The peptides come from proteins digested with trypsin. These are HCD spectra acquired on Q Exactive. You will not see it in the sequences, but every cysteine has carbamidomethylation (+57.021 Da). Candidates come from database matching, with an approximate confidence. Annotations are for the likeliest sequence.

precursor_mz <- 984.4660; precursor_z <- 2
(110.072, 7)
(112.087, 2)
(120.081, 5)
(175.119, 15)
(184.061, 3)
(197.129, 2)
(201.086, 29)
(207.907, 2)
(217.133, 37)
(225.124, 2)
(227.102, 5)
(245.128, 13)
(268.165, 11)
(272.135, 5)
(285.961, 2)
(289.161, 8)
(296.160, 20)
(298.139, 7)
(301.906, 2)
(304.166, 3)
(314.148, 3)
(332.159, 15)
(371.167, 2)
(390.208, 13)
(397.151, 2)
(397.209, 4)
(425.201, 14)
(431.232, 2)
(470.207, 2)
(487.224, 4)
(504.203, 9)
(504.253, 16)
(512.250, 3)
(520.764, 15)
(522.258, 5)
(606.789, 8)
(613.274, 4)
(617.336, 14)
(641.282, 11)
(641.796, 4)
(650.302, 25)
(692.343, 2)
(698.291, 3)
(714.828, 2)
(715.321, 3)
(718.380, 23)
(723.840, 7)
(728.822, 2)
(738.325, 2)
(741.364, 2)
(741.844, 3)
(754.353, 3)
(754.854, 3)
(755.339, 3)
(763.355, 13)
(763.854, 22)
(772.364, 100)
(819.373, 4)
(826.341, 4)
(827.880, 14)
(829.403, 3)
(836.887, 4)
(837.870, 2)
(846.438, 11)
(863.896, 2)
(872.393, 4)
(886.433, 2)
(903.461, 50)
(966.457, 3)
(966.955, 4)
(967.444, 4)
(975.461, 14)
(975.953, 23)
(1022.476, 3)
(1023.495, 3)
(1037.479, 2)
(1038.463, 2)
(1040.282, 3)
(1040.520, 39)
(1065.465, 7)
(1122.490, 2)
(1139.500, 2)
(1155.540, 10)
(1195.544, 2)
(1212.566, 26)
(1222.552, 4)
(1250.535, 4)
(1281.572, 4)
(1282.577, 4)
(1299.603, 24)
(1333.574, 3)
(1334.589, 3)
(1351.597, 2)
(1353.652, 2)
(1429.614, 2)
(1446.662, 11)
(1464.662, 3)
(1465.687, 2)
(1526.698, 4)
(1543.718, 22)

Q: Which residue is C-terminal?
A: Residue: arginine (R).

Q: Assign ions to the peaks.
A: 175.119 y1 +R, 289.161 y2 +N, 390.208 y3 +T, 504.253 y4 +N, 617.336 y5 +L, 718.380 y6 +T, 846.438 y7 +Q, 903.461 y8 +G, 1040.520 y9 +H, 520.764 y9²⁺, 1155.540 y10 +D, 1212.566 y11 +G, 606.789 y11²⁺, 1299.603 y12 +S, 650.302 y12²⁺, 1446.662 y13 +F, 723.840 y13²⁺, 1543.718 y14 +P, 772.364 y14²⁺, 836.887 y15²⁺ +E, 872.393 y16²⁺ +A, 225.124 b2 +[-17.0265]-QL, 296.160 b3 +A, 425.201 b4 +E, 522.258 b5 +P, 1065.465 b10, 1122.490 b11 +G, 1250.535 b12 +Q, 1351.597 b13 +T, 1464.662 b14 +L, 272.135 y2-NH3, 487.224 y4-NH3, 829.403 y7-NH3, 886.433 y8-NH3, 1023.495 y9-NH3, 512.250 y9-NH3²⁺, 1195.544 y11-NH3, 1281.572 y12-H2O, 1282.577 y12-NH3, 641.796 y12-NH3²⁺, 714.828 y13-H2O²⁺, 715.321 y13-NH3²⁺, 1526.698 y14-NH3, 763.355 y14-H2O²⁺, 763.854 y14-NH3²⁺, 827.880 y15-H2O²⁺, 863.896 y16-NH3²⁺, 1333.574 b13-H2O, 197.129 a2, 268.165 a3, 397.209 a4, 1222.552 a12, 975.461 precursor-H2O²⁺, 975.953 precursor-NH3²⁺, 201.086 int AE, 217.133 int PF-CO, 227.102 int EP, 245.128 int PF, 298.139 int AEP, 314.148 int PFS-H2O, 332.159 int PFS, 110.072 imm. H, 112.087 imm. R-NH3, 120.081 imm. F

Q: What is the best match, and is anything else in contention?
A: [-17.0265]-QLAEPFSGDHGQTLNTNR
Match probability: 0.99

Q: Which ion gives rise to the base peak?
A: m/z 772.364 = y14²⁺; the last 14 residues (PFSGDHGQTLNTNR), charge 2+.

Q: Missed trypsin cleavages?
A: No.